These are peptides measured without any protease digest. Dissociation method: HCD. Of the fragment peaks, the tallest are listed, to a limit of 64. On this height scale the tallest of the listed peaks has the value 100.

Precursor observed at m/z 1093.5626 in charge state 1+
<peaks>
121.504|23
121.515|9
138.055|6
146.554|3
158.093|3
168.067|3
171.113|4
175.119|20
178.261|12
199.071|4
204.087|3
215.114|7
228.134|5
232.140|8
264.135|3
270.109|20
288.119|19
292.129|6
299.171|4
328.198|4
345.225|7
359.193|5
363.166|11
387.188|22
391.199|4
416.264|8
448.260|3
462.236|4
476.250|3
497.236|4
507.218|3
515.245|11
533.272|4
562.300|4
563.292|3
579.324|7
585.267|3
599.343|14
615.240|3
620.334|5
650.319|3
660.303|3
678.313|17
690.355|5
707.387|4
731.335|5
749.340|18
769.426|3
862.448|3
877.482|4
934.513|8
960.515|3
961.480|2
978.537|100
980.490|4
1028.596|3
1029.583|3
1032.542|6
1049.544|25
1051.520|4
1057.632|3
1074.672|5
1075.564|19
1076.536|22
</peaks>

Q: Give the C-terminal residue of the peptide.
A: R (arginine).

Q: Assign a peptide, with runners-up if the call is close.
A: DTAVQYAIGR
Estimated confidence: confident

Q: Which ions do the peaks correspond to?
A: int AV 171.113 | y_1 175.119 | int VQ 228.134 | y_2 232.140 | int QY-CO 264.135 | b_3 288.119 | int QY 292.129 | int AVQ 299.171 | y_3 345.225 | a_4 359.193 | int QYA 363.166 | b_4 387.188 | int VQY 391.199 | y_4 416.264 | int AVQY 462.236 | int QYAI 476.250 | b_5-H2O 497.236 | b_5 515.245 | y_5-NH3 562.300 | y_5 579.324 | a_6 650.319 | b_6-H2O 660.303 | b_6 678.313 | y_6-NH3 690.355 | y_6 707.387 | b_7-H2O 731.335 | b_7 749.340 | b_8 862.448 | y_8 877.482 | y_9-H2O 960.515 | y_9 978.537 | prec-H2O 1075.564 | prec-NH3 1076.536

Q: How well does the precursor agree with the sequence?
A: By calculation the m/z is 1093.5636, which means an error of -1.0 ppm.